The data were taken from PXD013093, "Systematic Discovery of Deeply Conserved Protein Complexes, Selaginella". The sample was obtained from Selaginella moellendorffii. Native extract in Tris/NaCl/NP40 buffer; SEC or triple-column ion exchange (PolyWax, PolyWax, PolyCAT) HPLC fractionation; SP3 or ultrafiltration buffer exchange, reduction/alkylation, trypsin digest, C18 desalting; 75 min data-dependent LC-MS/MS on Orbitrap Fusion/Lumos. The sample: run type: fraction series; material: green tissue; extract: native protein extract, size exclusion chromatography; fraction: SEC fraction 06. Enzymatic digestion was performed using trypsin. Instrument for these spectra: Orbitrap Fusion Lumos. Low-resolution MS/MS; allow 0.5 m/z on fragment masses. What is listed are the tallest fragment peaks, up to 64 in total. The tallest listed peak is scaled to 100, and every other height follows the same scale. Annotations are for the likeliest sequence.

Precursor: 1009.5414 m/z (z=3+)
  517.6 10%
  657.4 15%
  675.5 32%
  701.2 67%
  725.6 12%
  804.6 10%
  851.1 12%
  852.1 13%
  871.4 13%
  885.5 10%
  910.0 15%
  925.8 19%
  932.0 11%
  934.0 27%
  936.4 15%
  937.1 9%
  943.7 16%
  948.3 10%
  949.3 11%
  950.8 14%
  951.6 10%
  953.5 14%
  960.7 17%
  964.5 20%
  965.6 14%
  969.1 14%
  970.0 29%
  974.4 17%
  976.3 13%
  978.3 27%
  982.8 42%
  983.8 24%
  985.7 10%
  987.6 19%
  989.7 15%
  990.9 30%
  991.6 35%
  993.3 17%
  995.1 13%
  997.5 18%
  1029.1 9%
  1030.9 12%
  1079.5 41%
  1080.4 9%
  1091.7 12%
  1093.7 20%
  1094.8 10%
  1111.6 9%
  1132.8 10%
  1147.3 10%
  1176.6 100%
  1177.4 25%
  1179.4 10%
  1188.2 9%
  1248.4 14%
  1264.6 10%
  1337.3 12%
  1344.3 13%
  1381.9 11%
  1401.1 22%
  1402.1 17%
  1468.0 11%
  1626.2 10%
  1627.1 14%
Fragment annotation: {"y6": 657.4, "b7": 804.6, "y25 3+": 851.1, "y19 2+ or b9-H2O": 974.4, "b19 2+": 990.9, "b10": 1079.5, "b10 iso1": 1080.4, "b23-H2O 2+": 1176.6, "y16": 1627.1}
What it could be:
1) SLYIVLDTSSSM(+15.99)SISIGPLSSQSRLAVAK [0.40]
2) SAPPPPQPPPPPPPPSSPPLPSTEPQLPPK at M+1 [0.10]
Different peptides fit this precursor.
Neutral mass: 3025.602 Da